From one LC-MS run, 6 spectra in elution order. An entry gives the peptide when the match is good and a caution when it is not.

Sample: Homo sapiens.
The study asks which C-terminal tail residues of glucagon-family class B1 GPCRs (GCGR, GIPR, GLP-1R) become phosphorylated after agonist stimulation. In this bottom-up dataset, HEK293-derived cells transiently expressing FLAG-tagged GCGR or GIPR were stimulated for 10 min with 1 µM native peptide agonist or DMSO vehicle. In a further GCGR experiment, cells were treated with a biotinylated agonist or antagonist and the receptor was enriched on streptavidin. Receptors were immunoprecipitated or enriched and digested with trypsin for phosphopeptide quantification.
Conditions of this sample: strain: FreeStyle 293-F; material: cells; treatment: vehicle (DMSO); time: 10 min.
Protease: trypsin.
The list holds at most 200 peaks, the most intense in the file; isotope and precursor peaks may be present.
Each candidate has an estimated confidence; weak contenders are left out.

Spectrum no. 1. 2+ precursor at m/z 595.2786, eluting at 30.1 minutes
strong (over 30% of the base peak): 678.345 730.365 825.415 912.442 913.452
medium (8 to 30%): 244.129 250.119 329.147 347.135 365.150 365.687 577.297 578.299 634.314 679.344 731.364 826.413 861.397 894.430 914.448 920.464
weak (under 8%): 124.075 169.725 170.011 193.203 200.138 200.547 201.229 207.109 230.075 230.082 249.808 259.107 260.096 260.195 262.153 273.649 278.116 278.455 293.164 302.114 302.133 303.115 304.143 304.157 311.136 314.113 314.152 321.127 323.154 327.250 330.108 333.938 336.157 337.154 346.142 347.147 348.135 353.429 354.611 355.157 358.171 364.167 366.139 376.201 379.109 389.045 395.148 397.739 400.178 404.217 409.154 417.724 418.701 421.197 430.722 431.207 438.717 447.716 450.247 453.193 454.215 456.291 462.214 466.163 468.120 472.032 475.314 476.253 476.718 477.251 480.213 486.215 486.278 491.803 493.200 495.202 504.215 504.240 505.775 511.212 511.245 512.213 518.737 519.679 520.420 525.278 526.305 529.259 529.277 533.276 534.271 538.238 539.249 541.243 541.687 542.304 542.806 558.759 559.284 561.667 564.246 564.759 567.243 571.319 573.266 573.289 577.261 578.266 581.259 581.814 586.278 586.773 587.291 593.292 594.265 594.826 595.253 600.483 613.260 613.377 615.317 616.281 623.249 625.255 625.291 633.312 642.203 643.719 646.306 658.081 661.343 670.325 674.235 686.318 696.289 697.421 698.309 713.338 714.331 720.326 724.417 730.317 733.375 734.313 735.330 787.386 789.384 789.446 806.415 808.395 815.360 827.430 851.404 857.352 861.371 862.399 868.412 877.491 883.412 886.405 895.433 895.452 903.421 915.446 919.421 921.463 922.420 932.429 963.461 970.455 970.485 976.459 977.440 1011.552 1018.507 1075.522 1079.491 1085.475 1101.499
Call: [Carbamidomethyl]-GYSFTTTAER
Probability: 85%
Alternatives: anything else (15%)
Calculated monoisotopic mass: 1188.5411 Da
Order taken from the database: E9-R10
Peak assignments: 304.157 y2, 476.253 y4, 577.297 y5, 678.345 y6, 825.415 y7, 912.442 y8, 1075.522 y9, 278.116 b2, 365.150 b3, 613.260 b5, 815.360 b7, 886.405 b8, 358.171 y3-NH3, 559.284 y5-H2O, 808.395 y7-NH3, 894.430 y8-H2O, 447.716 y8-H2O^2, 529.259 y9-H2O^2, 347.135 b3-H2O, 250.119 a2, 337.154 a3, 586.278 p-H2O^2, 336.157 int SFT, 348.135 b3-H2O 13C, 578.299 y5 13C, 679.344 y6 13C, 826.413 y7 13C, 895.433 y8-H2O 13C, 913.452 y8 13C, 914.448 y8 13C2, 915.446 y8 13C3

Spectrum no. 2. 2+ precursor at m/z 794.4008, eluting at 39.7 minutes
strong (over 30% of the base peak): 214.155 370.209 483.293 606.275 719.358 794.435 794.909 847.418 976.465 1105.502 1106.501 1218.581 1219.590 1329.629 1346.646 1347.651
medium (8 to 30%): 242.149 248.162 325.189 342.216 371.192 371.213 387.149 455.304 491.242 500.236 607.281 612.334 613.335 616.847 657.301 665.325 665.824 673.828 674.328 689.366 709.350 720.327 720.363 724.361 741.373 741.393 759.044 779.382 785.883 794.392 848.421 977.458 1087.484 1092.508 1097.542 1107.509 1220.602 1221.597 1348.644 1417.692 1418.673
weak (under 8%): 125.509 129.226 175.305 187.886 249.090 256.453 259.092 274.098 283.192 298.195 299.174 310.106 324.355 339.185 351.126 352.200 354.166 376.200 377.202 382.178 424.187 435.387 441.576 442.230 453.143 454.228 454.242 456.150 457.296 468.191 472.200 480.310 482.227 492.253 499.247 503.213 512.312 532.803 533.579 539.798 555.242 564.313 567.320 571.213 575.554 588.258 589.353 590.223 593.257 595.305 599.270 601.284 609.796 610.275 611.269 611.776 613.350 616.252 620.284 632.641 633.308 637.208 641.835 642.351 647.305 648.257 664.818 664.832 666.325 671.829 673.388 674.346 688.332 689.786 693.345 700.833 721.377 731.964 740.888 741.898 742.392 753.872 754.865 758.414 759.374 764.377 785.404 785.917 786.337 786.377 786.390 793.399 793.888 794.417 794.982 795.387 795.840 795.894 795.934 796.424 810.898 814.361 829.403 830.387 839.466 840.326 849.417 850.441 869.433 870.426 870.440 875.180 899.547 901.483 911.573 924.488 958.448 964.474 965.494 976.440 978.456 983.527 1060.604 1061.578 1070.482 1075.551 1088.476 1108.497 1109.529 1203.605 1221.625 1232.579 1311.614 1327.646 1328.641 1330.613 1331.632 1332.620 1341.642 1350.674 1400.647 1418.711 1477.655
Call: [Carbamidomethyl]-IAQLEEQLDNETK
Probability: 80%
Alternatives: anything else (20%)
Peak assignments: 248.162 y2, 377.202 y3, 491.242 y4, 606.275 y5, 719.358 y6, 847.418 y7, 976.465 y8, 1105.502 y9, 1218.581 y10, 609.796 y10^2, 1346.646 y11, 673.828 y11^2, 1417.692 y12, 709.350 y12^2, 242.149 b2, 370.209 b3, 483.293 b4, 612.334 b5, 741.373 b6, 869.433 b7, 1097.542 b9, 588.258 y5-H2O, 829.403 y7-H2O, 830.387 y7-NH3, 958.448 y8-H2O, 1087.484 y9-H2O, 601.284 y10-NH3^2, 1328.641 y11-H2O, 1329.629 y11-NH3, 664.818 y11-H2O^2, 665.325 y11-NH3^2, 1400.647 y12-NH3, 700.833 y12-NH3^2, 352.200 b3-H2O, 595.305 b5-NH3, 724.361 b6-NH3, 965.494 b8-NH3, 214.155 a2, 342.216 a3, 785.404 p-H2O^2, 785.883 p-NH3^2, 794.392 p^2, 259.092 int EE, 371.192 int QLE, 387.149 int EEQ, 442.230 int AQLE, 500.236 int QLEE, 371.213 b3 13C, 607.281 y5 13C, 613.335 b5 13C, 665.824 y11-NH3^2 13C, 666.325 y11-NH3^2 13C2, 674.328 y11^2 13C, 720.363 y6 13C, 786.377 p-NH3^2 13C, 848.421 y7 13C, 849.417 y7 13C2, 870.440 b7 13C, 1106.501 y9 13C, 1107.509 y9 13C2, 1219.590 y10 13C, 1220.602 y10 13C2, 1221.597 y10 13C3, 1347.651 y11 13C, 1348.644 y11 13C2

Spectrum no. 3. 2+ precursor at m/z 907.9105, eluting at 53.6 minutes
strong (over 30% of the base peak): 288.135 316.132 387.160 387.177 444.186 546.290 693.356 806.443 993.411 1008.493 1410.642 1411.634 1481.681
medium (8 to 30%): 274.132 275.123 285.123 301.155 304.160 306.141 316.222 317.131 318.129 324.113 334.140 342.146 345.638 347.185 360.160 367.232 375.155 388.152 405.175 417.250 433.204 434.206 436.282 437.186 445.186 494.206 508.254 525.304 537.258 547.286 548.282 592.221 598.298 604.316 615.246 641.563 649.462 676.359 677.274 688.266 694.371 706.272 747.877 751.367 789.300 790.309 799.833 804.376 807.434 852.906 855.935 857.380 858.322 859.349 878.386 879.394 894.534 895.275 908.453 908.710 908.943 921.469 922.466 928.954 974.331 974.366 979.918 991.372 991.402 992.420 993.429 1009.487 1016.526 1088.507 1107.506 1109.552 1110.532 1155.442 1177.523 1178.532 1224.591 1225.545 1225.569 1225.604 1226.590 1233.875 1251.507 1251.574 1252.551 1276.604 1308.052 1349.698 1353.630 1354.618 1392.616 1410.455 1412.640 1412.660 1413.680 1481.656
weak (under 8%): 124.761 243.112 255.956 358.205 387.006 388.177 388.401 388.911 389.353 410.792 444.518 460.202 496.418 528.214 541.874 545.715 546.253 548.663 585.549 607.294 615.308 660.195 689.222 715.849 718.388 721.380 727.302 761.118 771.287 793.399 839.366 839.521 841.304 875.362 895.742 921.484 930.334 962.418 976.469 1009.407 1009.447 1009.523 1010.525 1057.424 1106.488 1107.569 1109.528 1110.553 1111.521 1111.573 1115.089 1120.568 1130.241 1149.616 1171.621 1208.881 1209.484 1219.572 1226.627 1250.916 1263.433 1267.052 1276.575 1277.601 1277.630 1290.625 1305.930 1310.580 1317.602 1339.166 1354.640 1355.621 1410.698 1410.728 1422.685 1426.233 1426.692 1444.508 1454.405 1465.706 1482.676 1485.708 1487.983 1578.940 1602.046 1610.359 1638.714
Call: [Carbamidomethyl]-EFAGEDTSDLFLEER
Probability: 55%
Alternatives: E[Carbamidomethyl]FAGEDTSDLFLEER (10%); anything else (35%)
Same sequence; the site is what is uncertain.
Peak assignments for the leading candidate: 304.160 y2, 433.204 y3, 546.290 y4, 693.356 y5, 806.443 y6, 921.469 y7, 1008.493 y8, 1109.552 y9, 1224.591 y10, 1353.630 y11, 1410.642 y12, 1481.681 y13, 334.140 b2, 405.175 b3, 706.272 b6, 1392.616 y12-H2O, 316.132 b2-H2O, 387.160 b3-H2O, 444.186 b4-H2O, 688.266 b6-H2O, 789.300 b7-H2O, 991.372 b9-H2O, 1251.507 b11-H2O, 306.141 a2, 445.186 b4-H2O 13C, 790.309 b7-H2O 13C, 922.466 y7 13C, 1009.487 y8 13C, 1110.553 y9 13C, 1225.604 y10 13C, 1354.640 y11 13C, 1411.634 y12 13C, 1412.640 y12 13C2, 1482.676 y13 13C

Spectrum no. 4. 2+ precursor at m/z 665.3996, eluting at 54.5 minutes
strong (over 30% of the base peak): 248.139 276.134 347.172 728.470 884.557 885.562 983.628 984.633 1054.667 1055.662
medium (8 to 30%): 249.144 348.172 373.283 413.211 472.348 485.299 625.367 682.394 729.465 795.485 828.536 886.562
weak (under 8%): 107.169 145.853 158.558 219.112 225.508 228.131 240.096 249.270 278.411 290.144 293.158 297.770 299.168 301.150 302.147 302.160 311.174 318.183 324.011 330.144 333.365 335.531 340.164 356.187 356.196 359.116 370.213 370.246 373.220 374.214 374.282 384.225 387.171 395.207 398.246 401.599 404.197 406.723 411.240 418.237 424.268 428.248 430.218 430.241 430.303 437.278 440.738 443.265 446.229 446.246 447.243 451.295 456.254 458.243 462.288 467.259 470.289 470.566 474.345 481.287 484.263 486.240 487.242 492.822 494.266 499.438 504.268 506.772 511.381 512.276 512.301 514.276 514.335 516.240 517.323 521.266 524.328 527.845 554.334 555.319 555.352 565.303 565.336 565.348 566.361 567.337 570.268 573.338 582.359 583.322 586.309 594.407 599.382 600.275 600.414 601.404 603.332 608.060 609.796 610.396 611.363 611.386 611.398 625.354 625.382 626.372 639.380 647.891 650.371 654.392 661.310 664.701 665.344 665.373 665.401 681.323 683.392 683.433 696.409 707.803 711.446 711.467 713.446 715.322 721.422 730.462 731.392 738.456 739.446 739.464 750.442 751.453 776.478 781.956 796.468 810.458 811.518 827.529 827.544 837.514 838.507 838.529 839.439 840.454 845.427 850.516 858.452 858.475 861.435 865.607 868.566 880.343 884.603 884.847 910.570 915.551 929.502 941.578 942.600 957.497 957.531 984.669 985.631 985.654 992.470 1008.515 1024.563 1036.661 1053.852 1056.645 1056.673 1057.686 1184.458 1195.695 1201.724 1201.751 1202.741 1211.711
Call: [Carbamidomethyl]-AFAVGVQQVLLK
Probability: 65%
Alternatives: anything else (35%)
Peak assignments: 373.283 y3, 472.348 y4, 600.414 y5, 728.470 y6, 827.529 y7, 884.557 y8, 983.628 y9, 1054.667 y10, 527.845 y10^2, 1201.724 y11, 276.134 b2, 347.172 b3, 446.246 b4, 858.452 b8, 957.531 b9, 711.446 y6-NH3, 840.454 b8-H2O, 248.139 a2, 665.401 p^2, 219.112 int FA, 318.183 int FAV, 356.196 int VQQ, 384.225 int VGVQ, 249.144 a2 13C, 348.172 b3 13C, 885.562 y8 13C, 886.562 y8 13C2, 984.633 y9 13C, 985.631 y9 13C2, 1055.662 y10 13C, 1056.673 y10 13C2, 1057.686 y10 13C3

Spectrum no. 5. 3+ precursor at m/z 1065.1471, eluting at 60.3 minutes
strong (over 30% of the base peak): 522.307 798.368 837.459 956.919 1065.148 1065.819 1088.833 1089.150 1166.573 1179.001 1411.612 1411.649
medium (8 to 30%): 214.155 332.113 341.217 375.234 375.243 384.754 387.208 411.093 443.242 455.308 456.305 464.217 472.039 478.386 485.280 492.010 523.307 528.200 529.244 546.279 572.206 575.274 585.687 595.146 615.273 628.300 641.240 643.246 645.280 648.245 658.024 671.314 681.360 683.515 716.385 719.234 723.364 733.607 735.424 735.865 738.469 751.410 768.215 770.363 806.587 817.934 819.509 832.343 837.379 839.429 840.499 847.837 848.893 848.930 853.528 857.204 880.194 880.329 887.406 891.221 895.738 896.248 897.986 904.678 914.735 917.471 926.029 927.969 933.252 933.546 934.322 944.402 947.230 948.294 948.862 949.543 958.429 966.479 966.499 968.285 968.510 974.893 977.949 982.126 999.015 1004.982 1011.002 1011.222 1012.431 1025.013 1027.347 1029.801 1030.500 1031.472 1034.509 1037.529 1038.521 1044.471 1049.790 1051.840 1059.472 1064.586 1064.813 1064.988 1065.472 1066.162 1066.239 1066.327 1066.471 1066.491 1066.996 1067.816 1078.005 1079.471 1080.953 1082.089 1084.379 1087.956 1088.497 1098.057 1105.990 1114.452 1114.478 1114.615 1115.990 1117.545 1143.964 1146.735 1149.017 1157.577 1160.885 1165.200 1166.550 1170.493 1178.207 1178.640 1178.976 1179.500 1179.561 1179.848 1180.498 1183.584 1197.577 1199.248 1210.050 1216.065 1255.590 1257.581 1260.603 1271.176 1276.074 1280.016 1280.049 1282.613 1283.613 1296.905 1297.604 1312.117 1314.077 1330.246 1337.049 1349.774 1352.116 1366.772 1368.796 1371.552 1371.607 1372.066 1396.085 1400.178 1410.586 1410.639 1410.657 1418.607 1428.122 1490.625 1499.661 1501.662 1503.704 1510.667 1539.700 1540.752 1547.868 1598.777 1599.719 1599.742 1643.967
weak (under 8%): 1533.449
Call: [Carbamidomethyl]-ALVLDC[Carbamidomethyl]HYPEDEVGQEDEAESDIFSIR
Probability: 30%
Alternatives: anything else (70%)
Peak assignments: 375.234 y3, 522.307 y4, 837.459 y7, 966.499 y8, 1037.529 y9, 1166.573 y10, 1410.639 y12, 798.368 y14^2, 341.217 b3, 1255.590 b10, 628.300 b10^2, 1499.661 b12, 956.919 b16^2, 1114.478 b19^2, 1179.001 b20^2, 1280.016 b22^2, 575.274 y10-NH3^2, 1418.607 y24-NH3^2, 1170.493 b20-NH3^2, 1501.662 b26-NH3^2, 214.155 a2, 1059.472 p-NH3^3, 1065.148 p^3, 523.307 y4 13C, 1179.500 b20^2 13C

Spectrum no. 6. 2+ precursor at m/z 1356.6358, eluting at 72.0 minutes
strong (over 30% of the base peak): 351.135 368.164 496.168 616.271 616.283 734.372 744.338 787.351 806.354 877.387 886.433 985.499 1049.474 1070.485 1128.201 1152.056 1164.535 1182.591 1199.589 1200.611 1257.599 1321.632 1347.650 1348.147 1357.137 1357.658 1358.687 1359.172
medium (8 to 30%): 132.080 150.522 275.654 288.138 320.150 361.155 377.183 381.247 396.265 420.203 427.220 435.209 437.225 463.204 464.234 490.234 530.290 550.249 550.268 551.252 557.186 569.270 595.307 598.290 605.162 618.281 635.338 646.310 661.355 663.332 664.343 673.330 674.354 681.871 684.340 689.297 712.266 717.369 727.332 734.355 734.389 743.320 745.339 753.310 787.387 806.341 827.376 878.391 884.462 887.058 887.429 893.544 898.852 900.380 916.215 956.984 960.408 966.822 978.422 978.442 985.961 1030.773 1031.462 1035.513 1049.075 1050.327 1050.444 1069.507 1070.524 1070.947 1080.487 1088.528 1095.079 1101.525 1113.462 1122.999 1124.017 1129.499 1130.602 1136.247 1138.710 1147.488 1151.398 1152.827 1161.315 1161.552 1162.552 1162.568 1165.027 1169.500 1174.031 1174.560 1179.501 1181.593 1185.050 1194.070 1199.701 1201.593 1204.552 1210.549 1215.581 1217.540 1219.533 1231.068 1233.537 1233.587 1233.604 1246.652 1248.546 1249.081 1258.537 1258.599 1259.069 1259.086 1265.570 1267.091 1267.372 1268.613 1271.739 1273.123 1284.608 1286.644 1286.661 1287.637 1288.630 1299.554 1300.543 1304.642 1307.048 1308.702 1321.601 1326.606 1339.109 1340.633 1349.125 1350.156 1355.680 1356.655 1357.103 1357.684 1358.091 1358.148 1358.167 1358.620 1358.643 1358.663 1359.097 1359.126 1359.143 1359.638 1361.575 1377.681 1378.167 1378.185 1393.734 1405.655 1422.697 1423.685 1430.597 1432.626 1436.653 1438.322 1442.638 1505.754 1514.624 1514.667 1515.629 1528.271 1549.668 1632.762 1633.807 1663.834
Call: [Carbamidomethyl]-TIYDIAWC[Carbamidomethyl]QLTGALATAC[Carbamidomethyl]GDDAIR
Probability: 40%
Alternatives: anything else (60%)
Peak assignments: 646.310 y6, 806.341 y7, 877.387 y8, 978.442 y9, 1049.474 y10, 1162.552 y11, 1233.587 y12, 550.249 b4, 663.332 b5, 734.372 b6, 1080.487 b8, 1321.632 b10, 1422.697 b11, 1663.834 b14, 960.408 y9-H2O, 1031.462 y10-H2O, 1215.581 y12-H2O, 1268.613 y23-H2O^2, 1405.655 b11-NH3, 635.338 a5, 1347.650 p-H2O^2, 878.391 y8 13C, 1348.147 p-H2O^2 13C